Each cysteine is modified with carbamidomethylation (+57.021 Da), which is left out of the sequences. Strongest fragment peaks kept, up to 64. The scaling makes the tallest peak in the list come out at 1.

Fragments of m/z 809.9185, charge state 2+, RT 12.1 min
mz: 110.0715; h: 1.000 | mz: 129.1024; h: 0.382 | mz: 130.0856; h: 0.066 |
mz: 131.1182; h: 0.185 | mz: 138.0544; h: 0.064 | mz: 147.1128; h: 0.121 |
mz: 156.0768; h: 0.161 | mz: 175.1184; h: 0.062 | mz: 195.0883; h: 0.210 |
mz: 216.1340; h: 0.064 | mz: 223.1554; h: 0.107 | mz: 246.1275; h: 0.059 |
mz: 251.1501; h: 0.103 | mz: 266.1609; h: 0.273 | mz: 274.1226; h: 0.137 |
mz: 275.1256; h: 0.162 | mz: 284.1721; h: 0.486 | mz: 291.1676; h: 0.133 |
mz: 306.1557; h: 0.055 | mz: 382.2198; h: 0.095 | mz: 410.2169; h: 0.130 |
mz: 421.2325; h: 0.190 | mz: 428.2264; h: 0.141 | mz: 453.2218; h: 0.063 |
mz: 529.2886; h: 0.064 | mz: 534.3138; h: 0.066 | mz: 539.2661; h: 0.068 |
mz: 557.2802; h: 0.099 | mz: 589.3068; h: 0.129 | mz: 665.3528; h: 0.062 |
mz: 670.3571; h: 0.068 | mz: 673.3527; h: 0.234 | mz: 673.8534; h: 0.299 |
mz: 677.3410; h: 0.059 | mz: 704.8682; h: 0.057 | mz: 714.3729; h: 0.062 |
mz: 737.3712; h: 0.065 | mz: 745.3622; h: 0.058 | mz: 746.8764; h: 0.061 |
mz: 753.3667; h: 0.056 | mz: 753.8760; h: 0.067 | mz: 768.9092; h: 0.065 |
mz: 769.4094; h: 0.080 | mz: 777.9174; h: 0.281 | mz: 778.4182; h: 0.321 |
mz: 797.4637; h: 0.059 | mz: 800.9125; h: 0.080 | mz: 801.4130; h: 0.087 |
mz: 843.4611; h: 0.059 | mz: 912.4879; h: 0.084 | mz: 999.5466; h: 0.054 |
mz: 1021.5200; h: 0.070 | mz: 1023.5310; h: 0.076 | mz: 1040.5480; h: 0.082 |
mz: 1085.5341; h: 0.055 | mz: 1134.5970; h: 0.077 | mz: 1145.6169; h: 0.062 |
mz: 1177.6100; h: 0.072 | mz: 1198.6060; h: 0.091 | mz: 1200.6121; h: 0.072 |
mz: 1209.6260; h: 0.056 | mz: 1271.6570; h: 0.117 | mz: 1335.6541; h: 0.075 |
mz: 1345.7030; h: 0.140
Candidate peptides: {"LCPAHQDKLQHGSK": 0.90}
Monoisotopic mass: 1617.8046 Da
Mass error: +11.0 ppm
Bond coverage: 9 of 13
From protein: Semenogelin-1 (SEMG1, P04279)
Residues whose order the peaks leave open: P3-A4, K8-Q10, G12-S13
Fragment assignments:
147.1128  y1
291.1676  y3
428.2264  y4
797.4637  y7
912.4879  y8
1040.5480  y9
1177.6100  y10
589.3068  y10²⁺
1345.7030  y12
673.3527  y12²⁺
753.3667  y13²⁺
274.1226  b2
129.1024  y1-H2O
130.0856  y1-NH3
216.1340  y2-H2O
410.2169  y4-H2O
1023.5310  y9-NH3
246.1275  a2
800.9125  precursor-H2O²⁺
306.1557  int PAH
677.3410  int PAHQDK
110.0715  imm(H)
673.8534  y12²⁺ isotope
801.4130  precursor-H2O²⁺ isotope

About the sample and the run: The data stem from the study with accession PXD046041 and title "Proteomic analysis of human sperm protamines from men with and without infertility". Source species: Homo sapiens. The peptides result from digestion with trypsin. Instrument: Orbitrap Fusion Lumos.